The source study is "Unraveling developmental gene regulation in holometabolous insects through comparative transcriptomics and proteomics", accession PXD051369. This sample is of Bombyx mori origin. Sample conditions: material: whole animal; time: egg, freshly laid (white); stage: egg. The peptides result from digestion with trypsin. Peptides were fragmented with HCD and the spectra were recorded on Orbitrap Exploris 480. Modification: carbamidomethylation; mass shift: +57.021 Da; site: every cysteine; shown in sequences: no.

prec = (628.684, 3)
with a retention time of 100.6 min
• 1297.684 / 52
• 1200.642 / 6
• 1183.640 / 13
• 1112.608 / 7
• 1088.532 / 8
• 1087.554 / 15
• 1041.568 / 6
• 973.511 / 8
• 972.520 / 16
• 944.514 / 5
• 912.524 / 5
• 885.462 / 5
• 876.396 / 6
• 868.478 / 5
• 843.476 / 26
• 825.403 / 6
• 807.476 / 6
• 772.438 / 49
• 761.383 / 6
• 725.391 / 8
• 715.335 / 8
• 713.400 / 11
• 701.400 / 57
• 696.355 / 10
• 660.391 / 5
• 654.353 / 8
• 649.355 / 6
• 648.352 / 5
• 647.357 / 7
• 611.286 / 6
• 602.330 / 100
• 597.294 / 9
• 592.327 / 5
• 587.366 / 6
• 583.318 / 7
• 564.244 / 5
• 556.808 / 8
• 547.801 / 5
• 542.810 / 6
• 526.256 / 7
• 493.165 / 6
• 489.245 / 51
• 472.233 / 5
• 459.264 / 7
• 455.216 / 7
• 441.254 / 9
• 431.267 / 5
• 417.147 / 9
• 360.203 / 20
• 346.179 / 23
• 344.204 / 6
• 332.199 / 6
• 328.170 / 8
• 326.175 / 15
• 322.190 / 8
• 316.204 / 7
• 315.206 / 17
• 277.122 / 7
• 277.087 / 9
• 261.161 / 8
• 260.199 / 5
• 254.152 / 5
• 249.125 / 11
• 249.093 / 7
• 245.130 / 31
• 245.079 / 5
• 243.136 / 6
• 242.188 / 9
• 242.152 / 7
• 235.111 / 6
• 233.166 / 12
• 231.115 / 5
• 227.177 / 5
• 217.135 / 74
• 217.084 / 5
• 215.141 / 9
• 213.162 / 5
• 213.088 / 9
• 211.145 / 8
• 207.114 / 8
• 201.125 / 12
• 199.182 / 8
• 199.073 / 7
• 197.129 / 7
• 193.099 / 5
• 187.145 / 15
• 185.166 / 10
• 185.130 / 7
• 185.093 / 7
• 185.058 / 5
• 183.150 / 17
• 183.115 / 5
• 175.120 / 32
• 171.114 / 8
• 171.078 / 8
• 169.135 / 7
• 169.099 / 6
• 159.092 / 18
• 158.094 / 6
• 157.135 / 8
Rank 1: PFTIKPLDEAAVLENAR (very strong)
Modifications: none; Elemental formula: C85H138N22O26; Calculated monoisotopic mass: 1883.0153 Da; Cleavages seen: 14 of 16; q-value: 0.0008; Organism: Bombyx mori; Neutral mass: 1883.030 Da; Cleavage: one end was not made by the enzyme; Residues whose order the peaks leave open: P1-F2, N15-A16
Fragment assignments: 602.330 y5, 217.135 a2, 701.400 y6, 1297.684 y12, 489.245 y4, 772.438 y7, 175.120 y1, 245.130 b2, 843.476 y8, 346.179 b3, 360.203 y3, 183.150 int. PL-CO, 972.520 y9, 1087.554 y10, 326.175 int. PLD, 187.145 int. TI-CO, 1183.640 b11, 249.125 int. FT, 713.400 y13++, 185.166 int. VL-CO, 215.141 int. TI, 242.188 int. IK, 441.254 b4-H2O, 597.294 int. PLDEAA, 556.808 b10++, 211.145 int. PL, 171.114 int. AV, 328.170 b3-H2O, 583.318 b11-H2O++, 197.129 int. TI-H2O, 459.264 b4, 1112.608 b10, 242.152 int. AAV, 455.216 int. PLDE, 526.256 int. PLDEA, 587.366 b5, 158.094 y1-NH3, 1200.642 y11, 1041.568 b9, 243.136 int. LE, 245.079 int. DE, 231.115 int. FT-H2O, 592.327 b11++, 547.801 b10-H2O++, 912.524 b8, 431.267 a4, 217.084 int. DE-CO, 213.162 int. VL